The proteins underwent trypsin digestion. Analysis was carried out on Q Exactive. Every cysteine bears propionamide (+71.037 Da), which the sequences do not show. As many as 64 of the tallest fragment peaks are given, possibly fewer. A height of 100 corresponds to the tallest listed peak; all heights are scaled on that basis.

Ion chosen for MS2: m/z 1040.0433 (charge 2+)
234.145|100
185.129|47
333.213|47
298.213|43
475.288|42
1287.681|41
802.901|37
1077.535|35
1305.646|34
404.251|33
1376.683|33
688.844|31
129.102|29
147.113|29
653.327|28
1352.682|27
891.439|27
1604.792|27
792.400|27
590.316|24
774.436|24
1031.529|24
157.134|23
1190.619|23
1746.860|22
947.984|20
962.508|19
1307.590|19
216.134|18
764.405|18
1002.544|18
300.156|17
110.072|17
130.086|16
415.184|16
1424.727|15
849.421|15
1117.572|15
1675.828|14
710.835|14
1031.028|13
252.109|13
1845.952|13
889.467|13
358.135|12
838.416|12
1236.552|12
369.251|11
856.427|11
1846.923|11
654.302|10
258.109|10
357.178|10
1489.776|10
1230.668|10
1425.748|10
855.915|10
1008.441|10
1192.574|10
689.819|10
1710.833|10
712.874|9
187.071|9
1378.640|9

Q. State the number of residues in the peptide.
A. The peptide is 21 residues long.

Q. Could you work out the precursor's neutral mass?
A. Using (m/z − 1.00728) × 2, the mass is 2078.072 Da.

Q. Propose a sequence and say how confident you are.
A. {"ALLAGDNHGLDIDALDAAVSK": "99%"}

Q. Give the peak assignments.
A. 110.072 [imm H] | 129.102 [y1-H2O] | 130.086 [y1-NH3] | 147.113 [y1] | 157.134 [a2] | 185.129 [b2] | 187.071 [internal DA] | 216.134 [y2-H2O] | 234.145 [y2] | 252.109 [internal NH] | 258.109 [internal DAA] | 298.213 [b3] | 300.156 [internal IDA] | 333.213 [y3] | 357.178 [internal LAGD] | 358.135 [internal AGDN] | 369.251 [b4] | 404.251 [y4] | 415.184 [internal DIDA] | 475.288 [y5] | 590.316 [y6] | 653.327 [b13++] | 688.844 [b14++] | 712.874 [y14++] | 764.405 [a8] | 774.436 [y8] | 792.400 [b8] | 802.901 [b16++] | 838.416 [b17++] | 849.421 [b9] | 855.915 [y17++] | 889.467 [y9] | 891.439 [y18++] | 947.984 [y19++] | 962.508 [b10] | 1002.544 [y10] | 1031.028 [precursor-H2O++] | 1031.529 [precursor-NH3++] | 1077.535 [b11] | 1117.572 [y11] | 1190.619 [b12] | 1230.668 [y12] | 1287.681 [y13] | 1305.646 [b13] | 1376.683 [b14] | 1489.776 [b15] | 1604.792 [b16] | 1675.828 [b17] | 1710.833 [y17] | 1746.860 [b18] | 1845.952 [b19]

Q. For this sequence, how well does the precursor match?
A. Error in ppm: +3.7 (calculated m/z 1040.0395).